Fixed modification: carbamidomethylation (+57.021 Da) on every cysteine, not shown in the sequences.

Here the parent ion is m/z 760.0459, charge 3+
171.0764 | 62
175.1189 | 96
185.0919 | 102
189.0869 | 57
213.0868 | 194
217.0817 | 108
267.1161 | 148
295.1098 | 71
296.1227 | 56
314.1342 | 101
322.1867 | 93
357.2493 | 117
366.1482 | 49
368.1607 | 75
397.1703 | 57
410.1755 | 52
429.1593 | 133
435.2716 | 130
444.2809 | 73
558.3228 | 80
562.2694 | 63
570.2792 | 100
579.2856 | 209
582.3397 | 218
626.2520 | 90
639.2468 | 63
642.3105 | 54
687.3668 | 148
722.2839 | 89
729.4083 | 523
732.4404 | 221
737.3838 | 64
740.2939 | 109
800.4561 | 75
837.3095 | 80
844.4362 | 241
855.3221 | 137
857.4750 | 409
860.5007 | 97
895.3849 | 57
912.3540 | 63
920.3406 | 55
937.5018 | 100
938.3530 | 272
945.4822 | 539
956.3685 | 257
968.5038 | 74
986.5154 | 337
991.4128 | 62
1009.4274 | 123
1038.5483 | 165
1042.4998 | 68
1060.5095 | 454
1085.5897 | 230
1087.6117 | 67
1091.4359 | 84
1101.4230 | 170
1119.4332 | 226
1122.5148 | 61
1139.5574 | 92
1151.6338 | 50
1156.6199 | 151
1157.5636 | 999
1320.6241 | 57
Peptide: MYATIEDANLAVEGIENSPIK, very high, 99%
Molecular formula: C99H160N24O35S; Monoisotopic mass: 2277.1199 Da; Bond coverage: 13 of 20; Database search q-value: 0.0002; From protein: Putative RagB/SusD domain protein (PBR_0605, D8DZJ9); Protein positions: 112-132; Species: Segatella baroniae; Precursor neutral mass: 2277.116 Da
Labelled peaks:
171.0764 | 62 = unknown
175.1189 | 96 = unknown
185.0919 | 102 = unknown
189.0869 | 57 = unknown
213.0868 | 194 = unknown
217.0817 | 108 = unknown
267.1161 | 148 = a2+
295.1098 | 71 = b2+
296.1227 | 56 = unknown
314.1342 | 101 = unknown
322.1867 | 93 = unknown
357.2493 | 117 = y3+
366.1482 | 49 = b3+
368.1607 | 75 = unknown
397.1703 | 57 = unknown
410.1755 | 52 = unknown
429.1593 | 133 = unknown
435.2716 | 130 = unknown
444.2809 | 73 = y4+
558.3228 | 80 = y5+
562.2694 | 63 = b5-H2O+
570.2792 | 100 = unknown
579.2856 | 209 = unknown
582.3397 | 218 = unknown
626.2520 | 90 = unknown
639.2468 | 63 = unknown
642.3105 | 54 = unknown
687.3668 | 148 = y6+
722.2839 | 89 = unknown
729.4083 | 523 = unknown
732.4404 | 221 = unknown
737.3838 | 64 = unknown
740.2939 | 109 = unknown
800.4561 | 75 = y7+
837.3095 | 80 = unknown
844.4362 | 241 = unknown
855.3221 | 137 = unknown
857.4750 | 409 = y8+
860.5007 | 97 = unknown
895.3849 | 57 = b8+
912.3540 | 63 = unknown
920.3406 | 55 = unknown
937.5018 | 100 = unknown
938.3530 | 272 = unknown
945.4822 | 539 = unknown
956.3685 | 257 = unknown
968.5038 | 74 = y9-H2O+
986.5154 | 337 = y9+
991.4128 | 62 = b9-H2O+
1009.4274 | 123 = b9+
1038.5483 | 165 = unknown
1042.4998 | 68 = unknown
1060.5095 | 454 = unknown
1085.5897 | 230 = y10+
1087.6117 | 67 = unknown
1091.4359 | 84 = unknown
1101.4230 | 170 = unknown
1119.4332 | 226 = unknown
1122.5148 | 61 = b10+
1139.5574 | 92 = unknown
1151.6338 | 50 = unknown
1156.6199 | 151 = y11+
1157.5636 | 999 = unknown
1320.6241 | 57 = unknown
Probable second peptide in the scan: TDGSAGHNDTYPDTDFFLFR, charge 3, m/z 759.33; its peaks: 175.1189 y1+ | 217.0817 b2+ | 322.1867 y2+ | 435.2716 y3+ | 582.3397 y4+ | 626.2520 b7+ | 729.4083 y5+ | 740.2939 b8+ | 844.4362 y6+ | 855.3221 b9+ | 945.4822 y7+ | 956.3685 b10+ | 1060.5095 y8+ | 1119.4332 b11+ | 1157.5636 y9+ | 1320.6241 y10+

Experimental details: Derived from Segatella baroniae B14. The digesting enzyme was trypsin. The mass spectrometer used was Q Exactive HF, with HCD as the fragmentation method.